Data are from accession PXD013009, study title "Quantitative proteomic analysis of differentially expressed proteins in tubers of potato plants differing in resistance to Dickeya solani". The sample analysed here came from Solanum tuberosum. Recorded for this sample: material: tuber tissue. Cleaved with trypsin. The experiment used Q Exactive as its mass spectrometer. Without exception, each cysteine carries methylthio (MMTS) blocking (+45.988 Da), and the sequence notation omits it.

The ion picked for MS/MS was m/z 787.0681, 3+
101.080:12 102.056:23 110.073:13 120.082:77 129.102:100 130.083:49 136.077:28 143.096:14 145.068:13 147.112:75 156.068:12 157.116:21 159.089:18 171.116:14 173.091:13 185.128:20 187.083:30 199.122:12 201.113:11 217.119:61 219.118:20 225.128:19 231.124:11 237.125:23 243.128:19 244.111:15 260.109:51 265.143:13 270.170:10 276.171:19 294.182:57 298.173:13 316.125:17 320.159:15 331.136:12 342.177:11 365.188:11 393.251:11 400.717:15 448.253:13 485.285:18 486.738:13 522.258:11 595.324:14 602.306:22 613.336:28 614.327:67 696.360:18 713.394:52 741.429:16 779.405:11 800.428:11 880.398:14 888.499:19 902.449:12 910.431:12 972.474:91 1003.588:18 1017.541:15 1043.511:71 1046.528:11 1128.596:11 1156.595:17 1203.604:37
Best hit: RISQEVSGDALGEEFKGYVFK
Match confidence: 99%
Modified residues: none
Error: -1.3 ppm
Intensity explained: 60%
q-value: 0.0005
Precursor neutral mass: 2358.182 Da
Assigned peaks: 147.112: y1, 294.182: y2, 393.251: y3, 613.336: y5, 741.429: y6, 888.499: y7, 1017.541: y8, 1203.604: y10, 602.306: y10++, 485.285: b4, 614.327: b5, 713.394: b6, 800.428: b7, 400.717: b7++, 972.474: b9, 486.738: b9++, 1043.511: b10, 522.258: b10++, 1156.595: b11, 902.449: b17++, 129.102: y1-H2O, 276.171: y2-H2O, 1128.596: a11, 185.128: internal AL, 320.159: internal GYV, 448.253: internal KGYV, 102.056: E immonium, 120.082: F immonium, 136.077: Y immonium